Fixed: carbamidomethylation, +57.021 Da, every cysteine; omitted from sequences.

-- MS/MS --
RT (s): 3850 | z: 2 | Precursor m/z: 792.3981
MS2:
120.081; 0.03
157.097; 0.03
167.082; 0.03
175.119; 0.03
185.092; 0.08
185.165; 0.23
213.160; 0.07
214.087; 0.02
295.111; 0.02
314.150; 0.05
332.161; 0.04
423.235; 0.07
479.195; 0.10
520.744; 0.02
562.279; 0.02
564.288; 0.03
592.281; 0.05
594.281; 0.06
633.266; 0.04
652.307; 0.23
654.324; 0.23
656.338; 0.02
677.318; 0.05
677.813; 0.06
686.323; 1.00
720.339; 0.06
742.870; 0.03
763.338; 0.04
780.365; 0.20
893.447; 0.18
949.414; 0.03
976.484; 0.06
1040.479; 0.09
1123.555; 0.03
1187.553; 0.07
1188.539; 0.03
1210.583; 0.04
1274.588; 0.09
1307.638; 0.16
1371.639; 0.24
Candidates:
1) VIPSFM[Oxidation]LQGGDFTR, probability 99%
Mods: oxidation on M6
Elemental formula: C71H110N18O21S
Theoretical neutral mass: 1582.7814 Da
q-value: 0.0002
Protein: Peptidyl-prolyl cis-trans isomerase (AO090120000215, Q2U6J1)
Protein positions: 61-74
Taxon: Aspergillus oryzae
Neutral mass: 1582.782 Da
Order taken from the database: G9-D11, F12-T13
Ions assigned: 120.081 = imm(F); 157.097 = PS-CO internal; 167.082 = PS-H2O internal; 175.119 = y1+; 185.092 = PS internal; 185.165 = a2+; 213.160 = b2+; 295.111 = FM[Oxidation] internal; 314.150 = PSF-H2O internal; 332.161 = PSF internal; 423.235 = y3+; 479.195 = PSFM[Oxidation] internal; 520.744 = y9++; 562.279 = y10-CH4SO++; 592.281 = PSFM[Oxidation]L internal; 594.281 = y10++; 652.307 = y6+; 654.324 = y12-CH4SO++; 677.318 = y12-H2O++; 677.813 = y12-NH3++; 686.323 = y12++; 720.339 = PSFM[Oxidation]LQ internal; 742.870 = y13++; 763.338 = y7-NH3+; 780.365 = y7+; 893.447 = y8+; 976.484 = y9-CH4SO+; 1040.479 = y9+; 1123.555 = y10-CH4SO+; 1187.553 = y10+; 1210.583 = y11-CH4SO+; 1274.588 = y11+; 1307.638 = y12-CH4SO+; 1371.639 = y12+

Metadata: Species listed for the study: Lathyrus oleraceus and Aspergillus oryzae RIB40. Recorded for this sample: material: aqueous extract of colonized pea; time: 7 days; medium: whole yellow pea (solid-state fermentation). Proteins were subjected to digestion with trypsin. Spectra from Orbitrap Exploris 480.